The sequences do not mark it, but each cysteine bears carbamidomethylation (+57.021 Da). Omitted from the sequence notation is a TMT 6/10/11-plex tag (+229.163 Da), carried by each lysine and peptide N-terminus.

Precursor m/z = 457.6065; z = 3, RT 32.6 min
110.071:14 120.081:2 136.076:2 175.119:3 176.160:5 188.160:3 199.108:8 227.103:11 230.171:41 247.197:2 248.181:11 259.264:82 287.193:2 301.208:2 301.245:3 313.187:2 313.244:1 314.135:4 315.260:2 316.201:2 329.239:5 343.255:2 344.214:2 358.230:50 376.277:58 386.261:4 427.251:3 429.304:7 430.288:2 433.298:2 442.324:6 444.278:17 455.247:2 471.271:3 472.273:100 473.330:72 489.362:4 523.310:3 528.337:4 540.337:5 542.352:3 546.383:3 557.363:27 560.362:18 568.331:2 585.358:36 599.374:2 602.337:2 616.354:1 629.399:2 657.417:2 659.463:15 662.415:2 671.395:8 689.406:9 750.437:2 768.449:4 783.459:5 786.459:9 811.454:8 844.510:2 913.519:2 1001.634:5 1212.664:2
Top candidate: QNLPESPK
Certainty: 0.99
PTMs: only the fixed ones | Formula: C55[13C]8H105N13[15N]2O18 | Theoretical neutral mass: 1369.7971 Da | Error: +0.4 ppm | Bonds covered: 7 of 7 | Organism: Bacillus subtilis | Observed mass: 1369.798 Da | Order not fixed by the main ion series: none
Interpreted peaks:
- 472.273: b_2
- 473.330: y_2
- 376.277: y_1
- 358.230: b_1
- 230.171: intact tag
- 585.358: b_3
- 557.363: a_3
- 560.362: y_3
- 444.278: a_2
- 227.103: internal PE
- 689.406: y_4
- 786.459: y_5
- 199.108: internal PE-CO
- 671.395: y_4-H2O
- 811.454: b_5
- 783.459: a_5
- 768.449: y_5-H2O
- 314.135: internal PES
- 542.352: y_3-H2O
- 455.247: b_2-NH3
- 568.331: b_3-NH3

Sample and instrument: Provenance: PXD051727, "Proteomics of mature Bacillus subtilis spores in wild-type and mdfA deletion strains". Sample species: Bacillus subtilis PY79. Sample conditions: strain: PY79; material: mature spores; extract: high pH reversed-phase peptide fraction; fraction: 4. The digest was prepared with trypsin. Mass spectrometer: Orbitrap Fusion.